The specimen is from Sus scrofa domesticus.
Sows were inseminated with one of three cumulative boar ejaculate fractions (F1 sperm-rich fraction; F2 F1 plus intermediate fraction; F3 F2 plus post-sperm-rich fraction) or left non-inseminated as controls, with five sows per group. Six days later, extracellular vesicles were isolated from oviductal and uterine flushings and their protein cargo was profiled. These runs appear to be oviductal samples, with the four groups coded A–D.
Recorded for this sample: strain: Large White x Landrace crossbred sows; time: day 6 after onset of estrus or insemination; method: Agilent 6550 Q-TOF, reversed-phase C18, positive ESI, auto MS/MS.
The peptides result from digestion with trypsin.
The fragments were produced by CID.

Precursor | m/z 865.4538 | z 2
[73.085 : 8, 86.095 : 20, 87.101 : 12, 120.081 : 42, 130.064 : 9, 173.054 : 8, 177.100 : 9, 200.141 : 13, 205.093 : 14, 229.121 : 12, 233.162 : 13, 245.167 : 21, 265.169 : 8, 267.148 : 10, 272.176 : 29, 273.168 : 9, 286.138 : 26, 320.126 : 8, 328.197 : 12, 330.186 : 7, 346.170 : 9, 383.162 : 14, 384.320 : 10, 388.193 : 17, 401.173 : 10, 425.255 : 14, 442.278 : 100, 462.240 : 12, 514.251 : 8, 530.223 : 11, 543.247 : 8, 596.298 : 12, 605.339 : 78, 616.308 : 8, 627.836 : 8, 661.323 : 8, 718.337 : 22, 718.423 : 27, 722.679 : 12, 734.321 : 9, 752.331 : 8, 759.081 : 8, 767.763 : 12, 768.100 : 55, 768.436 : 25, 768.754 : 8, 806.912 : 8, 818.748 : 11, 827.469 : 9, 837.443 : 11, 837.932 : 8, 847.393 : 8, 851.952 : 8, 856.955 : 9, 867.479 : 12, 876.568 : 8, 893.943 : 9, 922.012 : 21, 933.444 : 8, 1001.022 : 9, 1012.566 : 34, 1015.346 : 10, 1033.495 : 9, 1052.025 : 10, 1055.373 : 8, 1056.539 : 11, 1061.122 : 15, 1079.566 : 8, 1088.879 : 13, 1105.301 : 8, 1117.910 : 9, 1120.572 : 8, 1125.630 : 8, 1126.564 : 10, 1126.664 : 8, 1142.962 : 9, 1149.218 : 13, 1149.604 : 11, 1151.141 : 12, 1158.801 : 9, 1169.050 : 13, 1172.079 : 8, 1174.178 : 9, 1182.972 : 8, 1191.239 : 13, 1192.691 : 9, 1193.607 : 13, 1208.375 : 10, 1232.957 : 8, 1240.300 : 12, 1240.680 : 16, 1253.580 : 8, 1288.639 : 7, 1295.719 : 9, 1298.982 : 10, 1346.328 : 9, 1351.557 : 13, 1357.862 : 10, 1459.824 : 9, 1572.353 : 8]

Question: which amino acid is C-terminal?
Arginine, written R.

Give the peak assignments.
442.278,y4
605.339,y5
718.423,y6
1012.566,y8
1125.630,y9
1240.680,y10
205.093,b2
320.126,b3
718.337,b7
1288.639,b11
328.197,y3-NH3
425.255,y4-NH3
847.393,b8-H2O
177.100,a2
856.955,p-NH3²⁺
286.138,int DGL
86.095,Imm-L/I
120.081,Imm-F

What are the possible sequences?
GFDGLDLFFLYPGLR - 0.99

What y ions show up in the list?
y4, y5, y6, y8, y9 and y10.